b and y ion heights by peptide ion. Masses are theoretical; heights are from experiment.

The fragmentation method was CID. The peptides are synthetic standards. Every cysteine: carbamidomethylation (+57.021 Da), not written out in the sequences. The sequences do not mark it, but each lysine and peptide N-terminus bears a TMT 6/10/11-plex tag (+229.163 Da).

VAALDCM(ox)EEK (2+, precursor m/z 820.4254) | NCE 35
329.2386:21 (b1)
376.2757:34 (y1)
400.2757:24 (b2)
471.3128:24 (b3)
505.3183:21 (y2)
584.3969:28 (b4)
585.2726:7 (y7++)
620.7912:14 (y8++)
634.3609:14 (y3)
699.4238:100 (b5)
781.3963:10 (y4)
859.4545:14 (b6)
941.4269:62 (y5)
1006.4899:7 (b7)
1056.4539:24 (y6)
1135.5325:10 (b8)
1169.5380:17 (y7)
1240.5751:14 (y8)
1264.5751:24 (b9)
1311.6122:31 (y9)

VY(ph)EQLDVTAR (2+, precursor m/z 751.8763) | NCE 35
246.1561:2 (y2)
329.2386:8 (b1)
347.2037:7 (y3)
446.2722:77 (y4)
561.2991:12 (y5)
572.2683:6 (b2)
674.3832:13 (y6)
701.3109:15 (b3)
802.4418:12 (y7)
829.3694:17 (b4)
931.4843:5 (y8)
942.4535:19 (b5)
1057.4805:100 (b6)
1156.5488:18 (b7)
1174.5140:12 (y9)
1328.6337:6 (b9)

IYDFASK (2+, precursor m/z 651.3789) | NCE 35
343.2543:19 (b1)
376.2757:8 (y1)
463.3078:14 (y2)
506.3176:11 (b2)
534.3448:13 (y3)
621.3445:100 (b3)
681.4133:91 (y4)
768.4130:10 (b4)
796.4402:20 (y5)
839.4501:12 (b5)
926.4821:6 (b6)
959.5035:53 (y6)

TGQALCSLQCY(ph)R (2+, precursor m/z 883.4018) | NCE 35
331.2179:21 (b1)
388.2393:15 (b2)
418.1486:12 (y2)
516.2979:76 (b3)
533.6959:1 (y7++)
578.1793:31 (y3)
587.3350:84 (b4)
590.2380:4 (y8++)
689.7858:11 (y10++)
700.4191:100 (b5)
706.2379:3 (y4)
718.2965:3 (y11++)
819.3219:60 (y5)
860.4498:80 (b6)
906.3539:56 (y6)
947.4818:48 (b7)
1060.5658:62 (b8)
1066.3845:43 (y7)
1179.4686:60 (y8)
1188.6244:62 (b9)
1250.5057:58 (y9)
1348.6550:15 (b10)
1378.5643:1 (y10)
1435.5858:44 (y11)
1591.6847:22 (b11)